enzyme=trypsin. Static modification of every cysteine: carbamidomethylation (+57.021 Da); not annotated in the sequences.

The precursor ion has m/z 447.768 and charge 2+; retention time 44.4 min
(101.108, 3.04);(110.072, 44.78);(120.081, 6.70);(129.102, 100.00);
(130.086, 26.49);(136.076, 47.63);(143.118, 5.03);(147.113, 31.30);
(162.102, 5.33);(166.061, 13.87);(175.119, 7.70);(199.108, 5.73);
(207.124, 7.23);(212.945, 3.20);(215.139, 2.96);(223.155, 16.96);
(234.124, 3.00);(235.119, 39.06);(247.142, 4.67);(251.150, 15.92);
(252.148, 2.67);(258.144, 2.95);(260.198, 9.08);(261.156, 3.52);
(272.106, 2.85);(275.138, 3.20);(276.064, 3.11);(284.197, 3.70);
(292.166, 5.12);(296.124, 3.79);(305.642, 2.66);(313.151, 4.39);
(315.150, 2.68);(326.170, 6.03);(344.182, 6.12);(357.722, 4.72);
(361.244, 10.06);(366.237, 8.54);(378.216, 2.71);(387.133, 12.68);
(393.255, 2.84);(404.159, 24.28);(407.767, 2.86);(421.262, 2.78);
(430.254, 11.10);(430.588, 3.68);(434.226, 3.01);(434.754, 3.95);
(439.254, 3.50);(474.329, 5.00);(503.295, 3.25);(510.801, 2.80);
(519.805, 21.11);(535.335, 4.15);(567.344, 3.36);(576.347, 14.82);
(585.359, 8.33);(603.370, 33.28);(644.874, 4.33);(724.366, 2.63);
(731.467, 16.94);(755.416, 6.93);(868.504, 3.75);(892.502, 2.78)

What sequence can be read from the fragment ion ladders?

The precursor has m/z 447.768 and charge 2+, which gives a neutral mass of 893.521 Da.

Reading the y ions from the C-terminus, with water plus a proton (19.018) as the start:
y1 147.113: +128.095 = K
y2 260.198: +113.085 = L/I
y3 361.244: +101.046 = T
y4 474.329: +113.085 = L/I
y5 603.370: +129.041 = E
y6 731.467: +128.097 = K
Spacing between the final y ion and MH+: 163.06 = Y

The peptide that matches is YKEITLK, with a calculated mass of 893.522 Da. Caveat: nothing in these steps tells L from I.

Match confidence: 0.99
Ions assigned: y1 at 147.11; y2 at 260.20; y3 at 361.24; y4 at 474.33; y5 at 603.37; y6 at 731.47; y6^2+ at 366.24; b2 at 292.17; y1-18 at 129.10; y1-17 at 130.09; y5-18 at 585.36; y6-17^2+ at 357.72; b2-17 at 275.14; p-17^2+ at 439.25; internal EIT-18 at 326.17; internal EIT at 344.18; K immonium at 101.11; Y immonium at 136.08